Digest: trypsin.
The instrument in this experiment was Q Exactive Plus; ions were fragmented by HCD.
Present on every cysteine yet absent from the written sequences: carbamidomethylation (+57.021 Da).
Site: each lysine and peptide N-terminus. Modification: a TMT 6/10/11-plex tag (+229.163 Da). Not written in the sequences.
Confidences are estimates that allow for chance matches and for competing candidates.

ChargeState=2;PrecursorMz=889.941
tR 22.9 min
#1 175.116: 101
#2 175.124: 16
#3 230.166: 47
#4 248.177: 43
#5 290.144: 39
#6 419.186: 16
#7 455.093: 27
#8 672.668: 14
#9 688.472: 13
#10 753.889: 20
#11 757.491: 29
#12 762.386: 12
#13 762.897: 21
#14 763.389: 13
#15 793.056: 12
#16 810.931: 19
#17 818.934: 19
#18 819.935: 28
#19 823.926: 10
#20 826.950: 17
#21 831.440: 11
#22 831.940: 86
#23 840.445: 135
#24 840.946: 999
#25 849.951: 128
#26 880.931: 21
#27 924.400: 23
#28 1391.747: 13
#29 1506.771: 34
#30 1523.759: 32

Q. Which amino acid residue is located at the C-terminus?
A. Residue: arginine (R).

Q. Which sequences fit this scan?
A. TKS(ph)FGATEEDR (confidence 0.95)

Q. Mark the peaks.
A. prec-98^2 at 840.946, y1 at 175.116, cleaved tag at 230.166, y2 at 290.144, b10-98 at 1506.771, b3-98 at 757.491, y8 at 924.400, prec-18^2 at 880.931, b10-98^2 at 753.889, y3 at 419.186, b9-98 at 1391.747, b2 at 688.472

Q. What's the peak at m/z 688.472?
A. The ion b2 accounts for m/z 688.472: the first 2 residues (TK), charge 1+.

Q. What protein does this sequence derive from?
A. SH3 and multiple ankyrin repeat domains protein 3 isoform X1 (shank3a, A0AC58HWG2), residues 940 to 950.

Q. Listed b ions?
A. b2.